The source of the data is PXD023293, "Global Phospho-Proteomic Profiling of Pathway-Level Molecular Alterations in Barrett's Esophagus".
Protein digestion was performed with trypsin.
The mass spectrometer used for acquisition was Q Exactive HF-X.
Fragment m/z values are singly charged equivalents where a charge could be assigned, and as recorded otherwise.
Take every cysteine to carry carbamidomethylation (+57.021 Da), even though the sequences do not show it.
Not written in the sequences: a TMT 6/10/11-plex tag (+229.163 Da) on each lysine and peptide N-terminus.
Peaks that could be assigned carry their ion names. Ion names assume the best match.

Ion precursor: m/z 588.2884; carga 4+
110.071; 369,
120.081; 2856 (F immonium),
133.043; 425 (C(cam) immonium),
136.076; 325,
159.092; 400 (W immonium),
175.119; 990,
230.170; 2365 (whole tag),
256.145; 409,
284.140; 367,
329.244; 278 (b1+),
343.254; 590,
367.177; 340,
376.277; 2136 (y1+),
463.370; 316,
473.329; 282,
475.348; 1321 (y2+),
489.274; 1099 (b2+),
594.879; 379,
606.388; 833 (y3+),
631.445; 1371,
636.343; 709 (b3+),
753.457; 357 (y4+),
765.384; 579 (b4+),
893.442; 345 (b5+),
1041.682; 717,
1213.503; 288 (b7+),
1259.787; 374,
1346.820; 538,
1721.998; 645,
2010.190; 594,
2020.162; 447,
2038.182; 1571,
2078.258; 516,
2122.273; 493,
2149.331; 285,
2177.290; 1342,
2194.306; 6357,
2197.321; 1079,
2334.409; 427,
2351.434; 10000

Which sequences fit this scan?
VCFEQCCPWTFMVK
Assignment confidence: 99%

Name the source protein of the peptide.
Insulin growth factor-like family member 1 (IGFL1, Q6UW32), residues 76 to 89.

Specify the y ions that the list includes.
y1, y2, y3 and y4.